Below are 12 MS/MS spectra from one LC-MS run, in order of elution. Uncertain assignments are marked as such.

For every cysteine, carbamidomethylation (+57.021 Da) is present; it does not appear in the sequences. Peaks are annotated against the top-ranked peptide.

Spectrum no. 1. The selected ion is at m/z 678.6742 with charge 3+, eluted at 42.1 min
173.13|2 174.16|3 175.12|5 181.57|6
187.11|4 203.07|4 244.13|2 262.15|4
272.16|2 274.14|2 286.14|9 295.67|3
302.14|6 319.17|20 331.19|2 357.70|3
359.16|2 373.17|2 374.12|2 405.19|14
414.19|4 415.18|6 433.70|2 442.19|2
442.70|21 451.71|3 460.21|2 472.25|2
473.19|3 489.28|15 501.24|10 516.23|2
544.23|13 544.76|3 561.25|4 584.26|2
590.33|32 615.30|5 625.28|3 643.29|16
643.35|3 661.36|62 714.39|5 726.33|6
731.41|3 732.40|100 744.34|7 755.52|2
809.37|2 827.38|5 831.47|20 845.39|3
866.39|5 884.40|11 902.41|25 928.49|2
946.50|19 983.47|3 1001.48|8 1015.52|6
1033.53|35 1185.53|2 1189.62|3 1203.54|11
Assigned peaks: 175.12 y1 +R | 262.15 y2 +S | 319.17 y3 +G | 489.28 y4 +K[Acetyl] | 590.33 y5 +T | 295.67 y5^2 | 661.36 y6 +A | 331.19 y6^2 | 732.40 y7 +A | 831.47 y8 +V | 946.50 y9 +D | 1033.53 y10 +S | 1189.62 y12 +GV | 286.14 b2 +[Acetyl]-KD | 415.18 b3 +E | 544.23 b4 +E | 643.29 b5 +V | 744.34 b6 +T | 845.39 b7 +T | 902.41 b8 +G | 451.71 b8^2 | 1001.48 b9 +V | 501.24 b9^2 | 544.76 b10^2 +S | 1203.54 b11 +D | 472.25 y4-17 | 643.35 y6-18 | 714.39 y7-18 | 357.70 y7-18^2 | 928.49 y9-18 | 1015.52 y10-18 | 625.28 b5-18 | 726.33 b6-18 | 827.38 b7-18 | 414.19 b7-18^2 | 884.40 b8-18 | 442.70 b8-18^2 | 983.47 b9-18 | 1185.53 b11-18 | 516.23 a4 | 615.30 a5 | 187.11 internal-VS | 203.07 internal-SD | 244.13 internal-GVS | 272.16 internal-TK[Acetyl] | 302.14 internal-VSD | 359.16 internal-GVSD | 373.17 internal-SDVA | 374.12 internal-DEE | 473.19 internal-DEEV
What it could be: {"[Acetyl]-KDEEVTTGVSDVAATK[Acetyl]GSR": 0.40, "K[Acetyl]DEEVTTGVSDVAATK[Acetyl]GSR": 0.30, "none of these": 0.30}
These differ only in where the modification sits.

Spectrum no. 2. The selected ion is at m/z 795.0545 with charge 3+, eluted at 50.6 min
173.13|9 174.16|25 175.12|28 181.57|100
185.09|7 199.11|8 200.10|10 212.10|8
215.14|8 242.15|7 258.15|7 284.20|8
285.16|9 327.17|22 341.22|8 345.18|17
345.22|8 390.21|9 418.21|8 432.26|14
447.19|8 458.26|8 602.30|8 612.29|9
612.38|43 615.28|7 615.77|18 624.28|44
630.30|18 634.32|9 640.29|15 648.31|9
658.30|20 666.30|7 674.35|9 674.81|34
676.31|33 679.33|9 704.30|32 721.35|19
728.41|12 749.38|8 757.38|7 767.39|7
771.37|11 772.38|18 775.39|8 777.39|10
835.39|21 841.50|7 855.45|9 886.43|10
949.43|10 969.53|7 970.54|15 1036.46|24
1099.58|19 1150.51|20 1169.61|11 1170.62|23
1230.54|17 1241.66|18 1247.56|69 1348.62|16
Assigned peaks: 175.12 y1 +R | 345.22 y2 +K[Acetyl] | 432.26 y3 +S | 634.32 y5 +SD | 721.35 y6 +S | 835.39 y7 +N | 949.43 y8 +N | 1036.46 y9 +S | 1150.51 y10 +N | 1247.56 y11 +P | 624.28 y11^2 | 1348.62 y12 +T | 674.81 y12^2 | 345.18 b3 +SSK[Acetyl] | 458.26 b4 +I | 775.39 b7 +TES | 1230.54 y11-17 | 615.28 y11-18^2 | 615.77 y11-17^2 | 666.30 y12-17^2 | 327.17 b3-18 | 757.38 b7-18 | 199.11 internal-TP | 212.10 internal-PN | 215.14 internal-IT | 258.15 internal-SK[Acetyl] | 284.20 internal-K[Acetyl]I
What it could be: {"SSK[Acetyl]ITESFITPNSNNSSDSK[Acetyl]R": 0.90}
Elemental formula: C98H159N29O40
Protein: Uncharacterized protein YGR017W (YGR017W, P53210)
Protein positions: 66-86

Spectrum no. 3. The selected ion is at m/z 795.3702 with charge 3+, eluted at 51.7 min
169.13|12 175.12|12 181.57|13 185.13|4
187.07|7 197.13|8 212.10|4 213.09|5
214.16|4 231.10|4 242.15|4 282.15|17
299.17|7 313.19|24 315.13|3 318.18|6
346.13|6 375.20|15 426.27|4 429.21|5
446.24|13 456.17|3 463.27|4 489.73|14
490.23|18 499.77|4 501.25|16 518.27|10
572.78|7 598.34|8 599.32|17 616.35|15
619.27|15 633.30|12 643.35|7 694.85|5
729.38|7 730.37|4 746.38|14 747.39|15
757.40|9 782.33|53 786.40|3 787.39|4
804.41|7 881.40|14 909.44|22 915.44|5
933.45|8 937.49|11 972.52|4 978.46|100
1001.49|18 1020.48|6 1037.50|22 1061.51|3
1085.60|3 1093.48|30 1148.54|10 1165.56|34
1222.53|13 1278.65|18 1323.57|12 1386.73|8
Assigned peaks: 175.12 y1 +R | 375.20 y3 +AE | 490.23 y4 +D | 619.27 y5 +E | 782.33 y6 +Y | 881.40 y7 +V | 978.46 y8 +P | 489.73 y8^2 | 1093.48 y9 +D | 1222.53 y10 +E | 1323.57 y11 +T | 299.17 b2 +QK[Acetyl] | 446.24 b3 +F | 616.35 b4 +K[Acetyl] | 747.39 b5 +M | 804.41 b6 +G | 933.45 b7 +E | 1061.51 b8 +Q | 282.15 b2-17 | 429.21 b3-17 | 598.34 b4-18 | 599.32 b4-17 | 729.38 b5-18 | 786.40 b6-18 | 787.39 b6-17 | 915.44 b7-18 | 572.78 b9-18^2 | 169.13 internal-PV-28 | 187.07 internal-GE | 197.13 internal-PV | 213.09 internal-DP | 231.10 internal-TE | 315.13 internal-GEQ | 318.18 internal-K[Acetyl]F | 346.13 internal-TED
What it could be: {"QK[Acetyl]FK[Acetyl]MGEQTEDPVYEDAER": 0.90}
Elemental formula: C102H154N26O38S
Protein: Reduced viability upon starvation protein 167 (RVS167, P39743)
Protein positions: 19-37

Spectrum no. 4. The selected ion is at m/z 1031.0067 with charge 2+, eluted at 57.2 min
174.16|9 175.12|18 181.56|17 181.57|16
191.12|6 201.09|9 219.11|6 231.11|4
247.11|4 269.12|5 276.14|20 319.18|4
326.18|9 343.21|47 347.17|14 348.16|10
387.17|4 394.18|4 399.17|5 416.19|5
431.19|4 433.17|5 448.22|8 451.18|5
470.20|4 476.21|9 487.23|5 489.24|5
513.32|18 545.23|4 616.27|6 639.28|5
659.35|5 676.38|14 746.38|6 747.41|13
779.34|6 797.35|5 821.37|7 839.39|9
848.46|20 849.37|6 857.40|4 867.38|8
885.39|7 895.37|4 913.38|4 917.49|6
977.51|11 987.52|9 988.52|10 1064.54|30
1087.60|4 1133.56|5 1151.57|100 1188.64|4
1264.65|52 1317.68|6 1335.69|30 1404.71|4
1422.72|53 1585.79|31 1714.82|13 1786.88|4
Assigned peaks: 175.12 y1 +R | 343.21 y3 +PA | 513.32 y4 +K[Acetyl] | 676.38 y5 +Y | 747.41 y6 +A | 848.46 y7 +T | 977.51 y8 +E | 1064.54 y9 +S | 1151.57 y10 +S | 1264.65 y11 +I | 1335.69 y12 +A | 1422.72 y13 +S | 1585.79 y14 +Y | 1714.82 y15 +E | 276.14 b3 +GAF | 347.17 b4 +A | 476.21 b5 +E | 639.28 b6 +Y | 797.35 b8 +SA | 326.18 y3-17 | 659.35 y5-17 | 1133.56 y10-18 | 1317.68 y12-18 | 1404.71 y13-18 | 779.34 b8-18 | 319.18 a4 | 448.22 a5 | 191.12 internal-AF-28 | 201.09 internal-AE | 219.11 internal-AF | 348.16 internal-FAE | 451.18 internal-AEYS
What it could be: {"GAFAEYSAISSETAYK[Acetyl]PAR": 0.99}
Elemental formula: C92H137N23O31
Protein: Uncharacterized protein YNL134C (YNL134C, P53912)
Protein positions: 104-122

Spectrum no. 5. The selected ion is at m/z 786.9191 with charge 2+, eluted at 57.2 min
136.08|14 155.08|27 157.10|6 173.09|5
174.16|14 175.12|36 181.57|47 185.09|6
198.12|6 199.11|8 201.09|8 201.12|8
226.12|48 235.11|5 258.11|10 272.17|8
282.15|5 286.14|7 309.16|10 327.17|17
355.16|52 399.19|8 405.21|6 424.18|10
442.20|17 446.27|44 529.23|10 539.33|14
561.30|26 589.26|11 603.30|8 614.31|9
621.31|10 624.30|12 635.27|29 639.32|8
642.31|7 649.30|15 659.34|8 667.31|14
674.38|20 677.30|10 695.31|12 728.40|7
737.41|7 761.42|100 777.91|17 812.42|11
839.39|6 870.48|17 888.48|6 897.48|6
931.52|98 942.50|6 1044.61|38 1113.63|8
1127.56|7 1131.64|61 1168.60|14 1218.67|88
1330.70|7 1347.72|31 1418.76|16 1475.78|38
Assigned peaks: 175.12 y1 +R | 446.27 y4 +SAI | 561.30 y5 +D | 674.38 y6 +L | 761.42 y7 +S | 931.52 y8 +K[Acetyl] | 1044.61 y9 +L | 1131.64 y10 +S | 1218.67 y11 +S | 1347.72 y12 +E | 1418.76 y13 +A | 1475.78 y14 +G | 155.08 b2 +PG | 226.12 b3 +A | 355.16 b4 +E | 442.20 b5 +S | 529.23 b6 +S | 642.31 b7 +L | 812.42 b8 +K[Acetyl] | 1127.56 b11 +SLD | 1113.63 y10-18 | 424.18 b5-18 | 624.30 b7-18 | 198.12 a3 | 327.17 a4 | 614.31 a7 | 777.91 parent-18^2 | 173.09 internal-AE-28 | 201.09 internal-AE | 201.12 internal-SL | 258.11 internal-GAE
What it could be: {"PGAESSLK[Acetyl]SLDSAIR": 0.99}
Elemental formula: C66H113N19O25
Protein: Ribose-phosphate pyrophosphokinase 5 (PRS5, Q12265)
Protein positions: 138-152

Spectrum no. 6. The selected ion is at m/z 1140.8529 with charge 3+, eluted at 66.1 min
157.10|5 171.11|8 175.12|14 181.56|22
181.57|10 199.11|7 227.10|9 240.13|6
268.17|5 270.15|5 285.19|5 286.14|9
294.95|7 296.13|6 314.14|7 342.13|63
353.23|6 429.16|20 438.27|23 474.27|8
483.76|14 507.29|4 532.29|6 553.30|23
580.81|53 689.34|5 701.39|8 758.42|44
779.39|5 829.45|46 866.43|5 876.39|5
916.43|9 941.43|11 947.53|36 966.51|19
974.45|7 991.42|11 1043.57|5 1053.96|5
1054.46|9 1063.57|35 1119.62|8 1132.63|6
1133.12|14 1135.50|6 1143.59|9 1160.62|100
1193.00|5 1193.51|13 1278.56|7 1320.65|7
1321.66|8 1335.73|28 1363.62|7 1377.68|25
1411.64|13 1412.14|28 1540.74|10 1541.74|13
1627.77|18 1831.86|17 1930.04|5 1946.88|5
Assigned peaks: 175.12 y1 +R | 474.27 y4 +GLE | 701.39 y7 +GGI | 758.42 y8 +G | 829.45 y9 +A | 966.51 y10 +H | 483.76 y10^2 | 1063.57 y11 +P | 532.29 y11^2 | 1160.62 y12 +P | 580.81 y12^2 | 1320.65 y13 +C | 1377.68 y14 +G | 689.34 y14^2 | 1540.74 y15 +Y | 1627.77 y16 +S | 1831.86 y18 +GF | 916.43 y18^2 | 1946.88 y19 +D | 1053.96 y20^2 +C | 1135.50 y21^2 +Y | 1193.00 y22^2 +D | 1411.64 y26^2 | 171.11 b2 +GL | 866.43 b9 | 1143.59 y12-17 | 240.13 b3-18 | 199.11 internal-PE-28 | 227.10 internal-PE | 268.17 internal-PGL | 286.14 internal-K[Acetyl]D | 296.13 internal-SPE-18 | 314.14 internal-SPE | 342.13 internal-PED | 429.16 internal-SPED | 438.27 internal-PGLK[Acetyl] | 553.30 internal-PGLK[Acetyl]D | 1054.46 y20^2 M+1 | 1193.51 y22^2 M+1 | 1321.66 y13 M+1 | 1412.14 y26^2 M+1 | 1541.74 y15 M+1
What it could be: {"GLSPEDPGLK[Acetyl]DYCDGFSYGCPPHAGGGIGLER": 0.99}
Elemental formula: C148H218N40O50S2
Protein: Aspartate--tRNA ligase, cytoplasmic (DPS1, P04802)
Protein positions: 500-531

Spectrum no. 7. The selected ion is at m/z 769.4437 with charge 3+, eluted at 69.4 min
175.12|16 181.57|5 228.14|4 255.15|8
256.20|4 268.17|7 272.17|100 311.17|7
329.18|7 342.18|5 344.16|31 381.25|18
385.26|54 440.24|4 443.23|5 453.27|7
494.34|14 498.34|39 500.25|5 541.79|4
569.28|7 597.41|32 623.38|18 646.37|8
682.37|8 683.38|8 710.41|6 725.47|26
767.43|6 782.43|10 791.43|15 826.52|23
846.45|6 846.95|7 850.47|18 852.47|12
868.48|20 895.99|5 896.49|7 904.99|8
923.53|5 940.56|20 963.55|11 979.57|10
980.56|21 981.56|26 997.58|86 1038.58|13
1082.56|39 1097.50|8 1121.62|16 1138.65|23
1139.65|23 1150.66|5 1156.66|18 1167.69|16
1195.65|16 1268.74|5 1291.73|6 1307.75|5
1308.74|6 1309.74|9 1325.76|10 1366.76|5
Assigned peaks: 175.12 y1 +R | 272.17 y2 +P | 385.26 y3 +I | 498.34 y4 +I | 597.41 y5 +V | 725.47 y6 +Q | 826.52 y7 +T | 940.56 y8 +N | 997.58 y9 +G | 1167.69 y10 +K[Acetyl] | 1268.74 y11 +T | 1325.76 y12 +G | 268.17 b2 +K[Acetyl]P | 381.25 b3 +L | 494.34 b4 +L | 623.38 b5 +E | 710.41 b6 +S | 767.43 b7 +G | 868.48 b8 +T | 981.56 b9 +L | 1038.58 b10 +G | 1309.74 b12 +TK[Acetyl] | 1366.76 b13 +G | 791.43 b15^2 +NT | 904.99 b17^2 +QV | 255.15 y2-17 | 923.53 y8-17 | 979.57 y9-18 | 980.56 y9-17 | 1150.66 y10-17 | 1307.75 y12-18 | 1308.74 y12-17 | 850.47 b8-18 | 1121.62 b11-18 | 1291.73 b12-18 | 646.37 b12-18^2 | 782.43 b15-18^2 | 846.45 b16-18^2 | 846.95 b16-17^2 | 895.99 b17-18^2 | 896.49 b17-17^2 | 228.14 internal-K[Acetyl]G | 311.17 internal-GTK[Acetyl]-18 | 329.18 internal-GTK[Acetyl] | 342.18 internal-K[Acetyl]GN | 443.23 internal-TK[Acetyl]GN | 453.27 internal-PLLE
What it could be: {"K[Acetyl]PLLESGTLGTK[Acetyl]GNTQVIIPR": 0.30, "[Acetyl]-KPLLESGTLGTK[Acetyl]GNTQVIIPR": 0.10, "none of these": 0.60}
These differ only in where the modification sits.

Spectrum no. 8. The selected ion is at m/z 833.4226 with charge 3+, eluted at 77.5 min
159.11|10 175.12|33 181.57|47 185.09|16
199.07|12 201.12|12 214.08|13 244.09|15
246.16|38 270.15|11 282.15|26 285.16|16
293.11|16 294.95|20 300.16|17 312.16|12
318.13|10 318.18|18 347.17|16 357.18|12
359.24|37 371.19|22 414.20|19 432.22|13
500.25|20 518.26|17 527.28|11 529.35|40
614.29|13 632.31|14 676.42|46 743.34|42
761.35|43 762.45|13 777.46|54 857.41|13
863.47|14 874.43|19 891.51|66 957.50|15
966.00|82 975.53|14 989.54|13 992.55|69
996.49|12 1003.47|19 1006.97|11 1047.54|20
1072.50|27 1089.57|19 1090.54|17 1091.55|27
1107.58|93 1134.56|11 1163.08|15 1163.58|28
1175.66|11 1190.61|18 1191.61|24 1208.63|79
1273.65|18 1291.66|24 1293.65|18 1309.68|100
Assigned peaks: 175.12 y1 +R | 246.16 y2 +A | 359.24 y3 +I | 529.35 y4 +K[Acetyl] | 676.42 y5 +F | 777.46 y6 +T | 891.51 y7 +N | 992.55 y8 +T | 1107.58 y9 +D | 1208.63 y10 +T | 1309.68 y11 +T | 518.26 b4 | 632.31 b5 +N | 761.35 b6 +E | 874.43 b7 +L | 1003.47 b8 +E | 975.53 y8-17 | 1089.57 y9-18 | 1190.61 y10-18 | 1191.61 y10-17 | 1291.66 y11-18 | 500.25 b4-18 | 614.29 b5-18 | 743.34 b6-18 | 857.41 b7-17 | 1072.50 b9-18 | 201.12 internal-VT | 244.09 internal-NE | 285.16 internal-K[Acetyl]N | 318.13 internal-TTD | 318.18 internal-FK[Acetyl] | 357.18 internal-NEL | 414.20 internal-K[Acetyl]NE | 432.22 internal-FK[Acetyl]N | 527.28 internal-K[Acetyl]NEL
What it could be: {"EAFK[Acetyl]NELESVTTDTNTFK[Acetyl]IAR": 0.90}
Elemental formula: C109H172N28O39
Protein: Multisubstrate pseudouridine synthase 7 (PUS7, Q08647)
Protein positions: 166-186

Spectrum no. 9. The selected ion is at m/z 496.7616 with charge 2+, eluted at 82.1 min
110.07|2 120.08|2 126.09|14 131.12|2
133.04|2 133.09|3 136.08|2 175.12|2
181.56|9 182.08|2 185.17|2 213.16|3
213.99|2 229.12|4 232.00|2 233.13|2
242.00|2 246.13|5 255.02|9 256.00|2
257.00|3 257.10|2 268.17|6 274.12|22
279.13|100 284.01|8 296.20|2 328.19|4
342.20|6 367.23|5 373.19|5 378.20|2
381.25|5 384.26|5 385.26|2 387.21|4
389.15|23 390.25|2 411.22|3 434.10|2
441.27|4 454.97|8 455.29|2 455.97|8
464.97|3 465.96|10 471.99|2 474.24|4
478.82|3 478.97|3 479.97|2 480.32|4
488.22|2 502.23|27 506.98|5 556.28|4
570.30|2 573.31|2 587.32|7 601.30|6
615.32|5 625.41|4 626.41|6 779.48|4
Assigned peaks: 182.08 y1 +Y | 279.13 y2 +P | 378.20 y3 +V | 274.12 b2 +LC | 387.21 b3 +L | 502.23 b4 +D | 615.32 b5 +I | 246.13 a2 | 474.24 a4 | 587.32 a5 | 185.17 internal-IV-28 | 213.16 internal-IV | 229.12 internal-LD | 328.19 internal-DIV | 342.20 internal-LDI | 389.15 internal-CLD | 441.27 internal-LDIV | 133.04 imm(C(cam)) | 136.08 imm(Y)
What it could be: {"LCLDIVPY": 0.99}
Elemental formula: C46H73N9O13S
Protein: 26S proteasome regulatory subunit RPN1 (RPN1, P38764)
Protein positions: 203-210

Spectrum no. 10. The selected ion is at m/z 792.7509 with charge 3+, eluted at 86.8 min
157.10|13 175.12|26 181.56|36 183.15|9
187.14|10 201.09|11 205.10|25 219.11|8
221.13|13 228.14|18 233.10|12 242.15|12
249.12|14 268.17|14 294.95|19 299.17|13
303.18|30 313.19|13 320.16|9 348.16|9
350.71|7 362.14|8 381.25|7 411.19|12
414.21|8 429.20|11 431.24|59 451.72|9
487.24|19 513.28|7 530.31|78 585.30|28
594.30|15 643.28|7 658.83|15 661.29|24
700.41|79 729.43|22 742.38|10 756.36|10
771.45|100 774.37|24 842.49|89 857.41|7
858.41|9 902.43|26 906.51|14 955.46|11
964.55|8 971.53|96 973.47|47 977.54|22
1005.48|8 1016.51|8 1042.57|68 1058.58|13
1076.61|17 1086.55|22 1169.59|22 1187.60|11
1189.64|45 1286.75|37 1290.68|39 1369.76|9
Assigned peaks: 175.12 y1 +R | 303.18 y2 +Q | 431.24 y3 +Q | 530.31 y4 +V | 700.41 y5 +K[Acetyl] | 350.71 y5^2 | 771.45 y6 +A | 842.49 y7 +A | 971.53 y8 +E | 1042.57 y9 +A | 1189.64 y10 +F | 1290.68 y11 +T | 233.10 b2 +TM | 362.14 b3 +E | 661.29 b5 +EK[Acetyl] | 774.37 b6 +L | 902.43 b7 +Q | 451.72 b7^2 | 973.47 b8 +A | 487.24 b8^2 | 1086.55 b9 +I | 1187.60 b10 +T | 594.30 b10^2 | 414.21 y3-17 | 513.28 y4-17 | 643.28 b5-18 | 756.36 b6-18 | 955.46 b8-18 | 1169.59 b10-18 | 585.30 b10-18^2 | 658.83 b11-18^2 | 205.10 a2 | 201.09 internal-AE | 219.11 internal-FA | 221.13 internal-TF-28 | 228.14 internal-VQ | 242.15 internal-LQ | 249.12 internal-TF | 313.19 internal-LQA | 320.16 internal-TFA | 348.16 internal-FAE | 411.19 internal-EEK[Acetyl]-18 | 429.20 internal-EEK[Acetyl]
What it could be: {"TMEEK[Acetyl]LQAITFAEAAK[Acetyl]VQQR": 0.90}
Elemental formula: C103H170N28O34S
Protein: Mitochondrial import receptor subunit TOM70 (TOM70, P07213)
Protein positions: 574-593

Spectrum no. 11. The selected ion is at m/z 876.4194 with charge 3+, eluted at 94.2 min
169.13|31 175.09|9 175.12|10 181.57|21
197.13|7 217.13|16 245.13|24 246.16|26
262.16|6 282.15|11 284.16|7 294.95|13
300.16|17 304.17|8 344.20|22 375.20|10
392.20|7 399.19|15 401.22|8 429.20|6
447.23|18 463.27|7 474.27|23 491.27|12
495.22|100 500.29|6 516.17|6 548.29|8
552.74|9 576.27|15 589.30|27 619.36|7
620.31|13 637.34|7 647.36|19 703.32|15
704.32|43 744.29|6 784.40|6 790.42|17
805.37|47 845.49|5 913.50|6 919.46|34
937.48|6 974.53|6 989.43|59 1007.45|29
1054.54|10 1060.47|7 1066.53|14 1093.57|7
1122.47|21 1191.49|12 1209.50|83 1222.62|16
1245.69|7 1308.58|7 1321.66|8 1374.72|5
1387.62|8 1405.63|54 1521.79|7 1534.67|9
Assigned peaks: 175.12 y1 +R | 246.16 y2 +A | 375.20 y3 +E | 1308.58 y11 | 805.37 y14^2 +TSI | 937.48 b17^2
What it could be: {"NSTKQADTK[Acetyl]TSITDILNM[Oxidation]DDEAR via the M+2 peak": 0.20, "NSTK[Acetyl]QADTKTSITDILNM[Oxidation]DDEAR via the M+2 peak": 0.15, "none of these": 0.65}
These differ only in where the modification sits.

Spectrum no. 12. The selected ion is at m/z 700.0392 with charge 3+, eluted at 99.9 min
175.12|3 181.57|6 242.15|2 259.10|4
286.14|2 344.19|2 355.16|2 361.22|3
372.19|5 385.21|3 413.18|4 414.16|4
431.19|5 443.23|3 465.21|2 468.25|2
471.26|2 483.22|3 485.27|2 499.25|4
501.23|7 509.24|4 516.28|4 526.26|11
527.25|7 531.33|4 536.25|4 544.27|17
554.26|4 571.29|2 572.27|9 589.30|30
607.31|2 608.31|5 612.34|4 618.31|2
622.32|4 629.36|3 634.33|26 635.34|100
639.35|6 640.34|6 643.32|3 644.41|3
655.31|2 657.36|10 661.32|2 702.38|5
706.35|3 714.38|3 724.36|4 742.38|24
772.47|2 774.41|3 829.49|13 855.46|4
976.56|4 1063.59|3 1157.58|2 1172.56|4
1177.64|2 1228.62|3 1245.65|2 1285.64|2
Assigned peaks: 175.12 y1 +R | 361.22 y3 +SV | 531.33 y4 +K[Acetyl] | 644.41 y5 +L | 772.47 y6 +Q | 829.49 y7 +G | 976.56 y8 +F | 1063.59 y9 +S | 1177.64 y10 +N | 286.14 b2 +K[Acetyl]D | 385.21 b3 +V | 661.32 b5 +FE | 774.41 b6 +L | 344.19 y3-17 | 655.31 b11-17^2
What it could be: {"K[Acetyl]DVFELFNSFGQLK[Acetyl]SVR": 0.40, "none of these": 0.60}

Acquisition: The origin of the sample is Saccharomyces cerevisiae. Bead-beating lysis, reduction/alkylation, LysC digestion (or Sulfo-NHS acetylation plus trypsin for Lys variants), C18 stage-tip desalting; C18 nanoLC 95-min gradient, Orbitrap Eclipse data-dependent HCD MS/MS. Sample details: material: cells; medium: medium lacking leucine and uracil. Protein cleavage by trypsin. Instrument and fragmentation method: Orbitrap Eclipse, HCD.